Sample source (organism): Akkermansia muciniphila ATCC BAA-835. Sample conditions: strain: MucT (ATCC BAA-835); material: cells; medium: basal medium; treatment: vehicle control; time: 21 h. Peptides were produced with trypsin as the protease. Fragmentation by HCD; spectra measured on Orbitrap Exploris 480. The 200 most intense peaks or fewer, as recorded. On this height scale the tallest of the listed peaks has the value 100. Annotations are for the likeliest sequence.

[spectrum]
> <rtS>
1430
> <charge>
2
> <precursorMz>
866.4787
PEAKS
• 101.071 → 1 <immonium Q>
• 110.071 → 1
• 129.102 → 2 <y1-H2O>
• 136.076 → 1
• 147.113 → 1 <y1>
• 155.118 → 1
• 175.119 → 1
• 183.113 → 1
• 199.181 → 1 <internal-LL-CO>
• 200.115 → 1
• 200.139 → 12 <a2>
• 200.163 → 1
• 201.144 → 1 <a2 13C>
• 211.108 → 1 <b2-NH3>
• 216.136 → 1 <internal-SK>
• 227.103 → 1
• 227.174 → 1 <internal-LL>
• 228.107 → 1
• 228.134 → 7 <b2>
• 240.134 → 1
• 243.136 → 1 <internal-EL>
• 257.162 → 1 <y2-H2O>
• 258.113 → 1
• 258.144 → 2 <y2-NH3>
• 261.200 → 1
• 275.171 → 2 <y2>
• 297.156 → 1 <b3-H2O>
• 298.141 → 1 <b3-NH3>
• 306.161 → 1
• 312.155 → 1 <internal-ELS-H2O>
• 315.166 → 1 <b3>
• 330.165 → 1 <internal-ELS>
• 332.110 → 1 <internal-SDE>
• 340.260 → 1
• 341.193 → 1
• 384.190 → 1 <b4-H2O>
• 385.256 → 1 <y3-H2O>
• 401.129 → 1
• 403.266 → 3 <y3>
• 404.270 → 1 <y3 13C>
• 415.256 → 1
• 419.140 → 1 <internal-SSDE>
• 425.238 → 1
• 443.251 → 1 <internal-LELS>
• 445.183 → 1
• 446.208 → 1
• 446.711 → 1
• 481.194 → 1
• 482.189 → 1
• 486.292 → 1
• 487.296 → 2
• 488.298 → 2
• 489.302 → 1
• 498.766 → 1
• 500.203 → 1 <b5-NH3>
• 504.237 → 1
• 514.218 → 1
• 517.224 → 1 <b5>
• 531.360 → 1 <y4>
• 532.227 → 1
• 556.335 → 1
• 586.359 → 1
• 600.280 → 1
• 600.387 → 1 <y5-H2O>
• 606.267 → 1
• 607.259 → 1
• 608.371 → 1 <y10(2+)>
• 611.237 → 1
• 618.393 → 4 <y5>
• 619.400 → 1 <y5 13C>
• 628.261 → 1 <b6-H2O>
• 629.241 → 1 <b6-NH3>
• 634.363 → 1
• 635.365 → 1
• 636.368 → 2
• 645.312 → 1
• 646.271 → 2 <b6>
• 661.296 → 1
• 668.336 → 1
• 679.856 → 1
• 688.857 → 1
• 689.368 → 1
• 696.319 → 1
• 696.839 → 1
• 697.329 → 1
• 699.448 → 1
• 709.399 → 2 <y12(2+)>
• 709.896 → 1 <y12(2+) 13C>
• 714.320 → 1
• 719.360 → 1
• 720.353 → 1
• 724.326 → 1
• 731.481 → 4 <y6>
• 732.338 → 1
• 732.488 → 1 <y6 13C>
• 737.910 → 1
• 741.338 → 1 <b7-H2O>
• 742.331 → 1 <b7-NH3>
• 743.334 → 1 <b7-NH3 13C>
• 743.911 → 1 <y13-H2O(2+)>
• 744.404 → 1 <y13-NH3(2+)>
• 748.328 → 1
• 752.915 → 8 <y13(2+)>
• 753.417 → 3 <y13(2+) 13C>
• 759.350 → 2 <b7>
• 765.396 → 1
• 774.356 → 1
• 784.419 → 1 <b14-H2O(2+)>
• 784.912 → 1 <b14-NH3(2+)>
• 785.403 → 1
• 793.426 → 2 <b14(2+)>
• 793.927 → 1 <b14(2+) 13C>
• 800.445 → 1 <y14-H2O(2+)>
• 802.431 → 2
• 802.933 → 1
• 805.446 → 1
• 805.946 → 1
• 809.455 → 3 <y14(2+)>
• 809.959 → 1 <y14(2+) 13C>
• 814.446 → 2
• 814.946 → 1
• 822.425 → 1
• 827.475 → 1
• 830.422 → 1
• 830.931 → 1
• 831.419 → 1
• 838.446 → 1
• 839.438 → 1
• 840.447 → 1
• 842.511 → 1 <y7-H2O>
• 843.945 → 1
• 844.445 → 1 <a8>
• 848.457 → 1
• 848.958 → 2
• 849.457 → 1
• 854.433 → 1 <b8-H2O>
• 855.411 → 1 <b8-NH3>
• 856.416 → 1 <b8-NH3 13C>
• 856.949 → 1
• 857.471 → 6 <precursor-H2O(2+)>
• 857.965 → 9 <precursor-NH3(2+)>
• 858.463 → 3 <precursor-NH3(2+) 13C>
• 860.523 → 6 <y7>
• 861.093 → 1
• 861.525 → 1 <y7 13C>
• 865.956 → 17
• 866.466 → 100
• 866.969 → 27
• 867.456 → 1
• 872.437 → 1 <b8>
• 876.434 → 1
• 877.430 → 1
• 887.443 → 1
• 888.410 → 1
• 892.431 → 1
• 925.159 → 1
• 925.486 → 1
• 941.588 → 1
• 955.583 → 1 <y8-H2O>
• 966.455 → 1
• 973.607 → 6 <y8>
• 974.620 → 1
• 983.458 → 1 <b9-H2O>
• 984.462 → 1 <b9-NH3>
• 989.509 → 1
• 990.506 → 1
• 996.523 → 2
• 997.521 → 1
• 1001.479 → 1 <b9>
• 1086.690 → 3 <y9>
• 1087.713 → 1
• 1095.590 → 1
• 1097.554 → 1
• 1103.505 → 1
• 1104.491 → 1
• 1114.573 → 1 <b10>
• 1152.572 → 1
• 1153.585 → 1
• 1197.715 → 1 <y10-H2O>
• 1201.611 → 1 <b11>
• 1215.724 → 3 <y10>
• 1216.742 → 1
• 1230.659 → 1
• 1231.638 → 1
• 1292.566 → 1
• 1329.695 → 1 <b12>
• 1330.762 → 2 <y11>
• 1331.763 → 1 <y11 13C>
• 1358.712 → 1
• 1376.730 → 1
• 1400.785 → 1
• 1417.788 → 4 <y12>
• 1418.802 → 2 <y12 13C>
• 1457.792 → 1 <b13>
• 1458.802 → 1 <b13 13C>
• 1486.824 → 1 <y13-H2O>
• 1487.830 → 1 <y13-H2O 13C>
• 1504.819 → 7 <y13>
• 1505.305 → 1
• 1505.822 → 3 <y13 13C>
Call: NLSSDELLELSKKQK - 99%
Modified residues: none; Theoretical neutral mass: 1730.9414 Da; Precursor error: +0.8 ppm; Explained intensity: 41%; Cleavages seen: 14 of 14; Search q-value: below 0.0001; Protein: Phosphoribosylformylglycinamidine synthase subunit PurL (purL, B2UP02); Protein positions: 13-27; Precursor neutral mass: 1730.943 Da